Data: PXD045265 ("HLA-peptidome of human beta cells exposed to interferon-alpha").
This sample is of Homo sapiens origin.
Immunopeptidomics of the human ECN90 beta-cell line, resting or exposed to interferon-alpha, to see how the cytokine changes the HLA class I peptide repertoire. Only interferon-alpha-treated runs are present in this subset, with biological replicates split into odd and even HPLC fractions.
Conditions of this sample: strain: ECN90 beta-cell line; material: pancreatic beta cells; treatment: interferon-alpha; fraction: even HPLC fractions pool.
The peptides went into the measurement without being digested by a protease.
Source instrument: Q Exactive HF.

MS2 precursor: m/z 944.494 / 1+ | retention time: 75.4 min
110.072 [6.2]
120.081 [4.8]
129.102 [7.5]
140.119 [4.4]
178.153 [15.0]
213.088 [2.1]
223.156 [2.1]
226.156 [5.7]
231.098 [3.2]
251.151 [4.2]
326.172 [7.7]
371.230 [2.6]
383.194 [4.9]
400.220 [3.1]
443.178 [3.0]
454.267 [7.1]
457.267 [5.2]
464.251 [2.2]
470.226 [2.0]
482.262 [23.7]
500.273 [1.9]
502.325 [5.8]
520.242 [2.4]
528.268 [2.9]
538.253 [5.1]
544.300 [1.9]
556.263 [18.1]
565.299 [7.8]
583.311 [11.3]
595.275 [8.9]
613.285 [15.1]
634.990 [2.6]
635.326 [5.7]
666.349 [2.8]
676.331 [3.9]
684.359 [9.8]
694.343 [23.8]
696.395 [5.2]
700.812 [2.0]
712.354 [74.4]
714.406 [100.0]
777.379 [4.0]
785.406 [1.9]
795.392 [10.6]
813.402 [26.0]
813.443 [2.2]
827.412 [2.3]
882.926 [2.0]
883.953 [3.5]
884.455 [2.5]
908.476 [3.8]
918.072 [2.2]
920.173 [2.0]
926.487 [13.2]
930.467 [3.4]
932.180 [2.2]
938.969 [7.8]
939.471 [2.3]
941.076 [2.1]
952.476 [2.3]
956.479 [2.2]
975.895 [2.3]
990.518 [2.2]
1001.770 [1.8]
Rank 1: TEPDLGVTI (confidence 0.99)
Modified residues: none
Elemental formula: C41H69N9O16
Intensity explained: 71%
Backbone bonds with an ion: 6 of 8
Protein match: RNA polymerase II-associated factor 1 homolog (PAF1, Q8N7H5)
Residues: 76-84
Order not shown by the fragments: T1-E2, P3-D4
Fragment matches:
| m/z | ion |
|---|---|
| 502.325 | y5 |
| 714.406 | y7 |
| 231.098 | b2 |
| 443.178 | b4 |
| 556.263 | b5 |
| 613.285 | b6 |
| 712.354 | b7 |
| 813.402 | b8 |
| 371.230 | y4-H2O |
| 696.395 | y7-H2O |
| 538.253 | b5-H2O |
| 595.275 | b6-H2O |
| 694.343 | b7-H2O |
| 795.392 | b8-H2O |
| 528.268 | a5 |
| 684.359 | a7 |
| 785.406 | a8 |
| 926.487 | prec-H2O |
| 213.088 | internal PD |
| 326.172 | internal PDL |
| 383.194 | internal PDLG |
| 482.262 | internal PDLGV |
| 583.311 | internal PDLGVT |